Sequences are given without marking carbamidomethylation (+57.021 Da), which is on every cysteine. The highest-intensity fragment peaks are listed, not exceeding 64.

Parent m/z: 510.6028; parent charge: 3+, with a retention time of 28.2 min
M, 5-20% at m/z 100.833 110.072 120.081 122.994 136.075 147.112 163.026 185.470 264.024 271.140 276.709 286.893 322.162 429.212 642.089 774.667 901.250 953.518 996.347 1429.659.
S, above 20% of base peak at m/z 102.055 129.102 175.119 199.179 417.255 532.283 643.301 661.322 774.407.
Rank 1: DEKGNVLLEDGKGR (probable)
Monoisotopic mass: 1528.7845 Da
Precursor mass error: +1.3 ppm
Cleavages seen: 6 of 13
Taxon: Homo sapiens
Precursor neutral mass: 1528.787 Da
Peak identities:
175.119	y1
417.255	y4
532.283	y5
661.322	y6
774.407	y7
643.301	b6
271.140	internal GNV
102.055	imm(E)

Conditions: The sample is from Homo sapiens. Recorded for this sample: run type: fraction series; material: kidney cortex biopsy, pooled; fraction: gel slice 07. The proteins were cleaved with trypsin. Instrument: Q Exactive HF.